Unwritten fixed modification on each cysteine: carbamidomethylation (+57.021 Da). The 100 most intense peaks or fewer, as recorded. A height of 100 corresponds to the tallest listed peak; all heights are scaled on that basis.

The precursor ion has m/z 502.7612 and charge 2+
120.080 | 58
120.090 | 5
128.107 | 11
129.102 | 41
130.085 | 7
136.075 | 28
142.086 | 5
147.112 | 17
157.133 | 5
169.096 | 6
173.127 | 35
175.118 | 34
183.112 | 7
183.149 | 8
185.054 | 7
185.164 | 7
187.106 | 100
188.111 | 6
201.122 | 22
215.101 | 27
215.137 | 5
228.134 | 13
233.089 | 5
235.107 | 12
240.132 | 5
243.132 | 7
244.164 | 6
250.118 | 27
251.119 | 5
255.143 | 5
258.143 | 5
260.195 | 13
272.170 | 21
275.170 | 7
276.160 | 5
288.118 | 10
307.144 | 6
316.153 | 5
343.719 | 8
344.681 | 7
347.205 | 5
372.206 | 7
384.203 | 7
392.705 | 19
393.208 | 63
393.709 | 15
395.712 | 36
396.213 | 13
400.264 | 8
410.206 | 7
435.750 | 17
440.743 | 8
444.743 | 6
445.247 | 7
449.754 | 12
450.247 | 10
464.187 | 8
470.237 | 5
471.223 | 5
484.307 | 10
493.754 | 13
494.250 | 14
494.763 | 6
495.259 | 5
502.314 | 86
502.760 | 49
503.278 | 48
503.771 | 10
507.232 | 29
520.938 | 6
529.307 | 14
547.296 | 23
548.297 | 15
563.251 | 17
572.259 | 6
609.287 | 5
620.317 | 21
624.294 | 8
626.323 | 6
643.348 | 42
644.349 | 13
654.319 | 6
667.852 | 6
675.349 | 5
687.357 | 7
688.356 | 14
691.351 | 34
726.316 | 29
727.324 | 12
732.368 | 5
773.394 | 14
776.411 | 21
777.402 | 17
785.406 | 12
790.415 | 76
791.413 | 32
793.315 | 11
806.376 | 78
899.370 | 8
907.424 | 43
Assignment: DVFNERPK - 0.99
Calculated mass: 1003.5087 Da; Error: -0.8 ppm; Explained intensity: 34%; Backbone bonds with an ion: 7 of 7; Source protein: peptidylprolyl isomerase (cyn-15, Q9U1Q3); Residues: 448-455; Precursor neutral mass: 1003.508 Da; Order not fixed by the main ion series: none
Explained peaks:
a2: 187.106
y6: 790.415
imm(F): 120.080
precursor++: 502.760
y5: 643.348
y1-H2O: 129.102
y6++: 395.712
y6 isotope: 791.413
b2: 215.101
y1: 147.112
y6-NH3: 773.394
precursor-NH3++: 494.250
y4: 529.307
y6++ isotope: 396.213
precursor-H2O++: 493.754
y5 isotope: 644.349
y3: 400.264
y7++: 445.247
y1-NH3: 130.085
y2: 244.164
a2 isotope: 188.111
y5-NH3: 626.323

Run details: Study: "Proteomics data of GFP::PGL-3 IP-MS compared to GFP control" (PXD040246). The sample was prepared from Caenorhabditis elegans. Experimental condition: material: embryos; treatment: heat stress (26 °C); extract: GFP-Trap immunoprecipitation. Enzyme: trypsin. Instrument used: Orbitrap Exploris 480. Fragmentation used: HCD.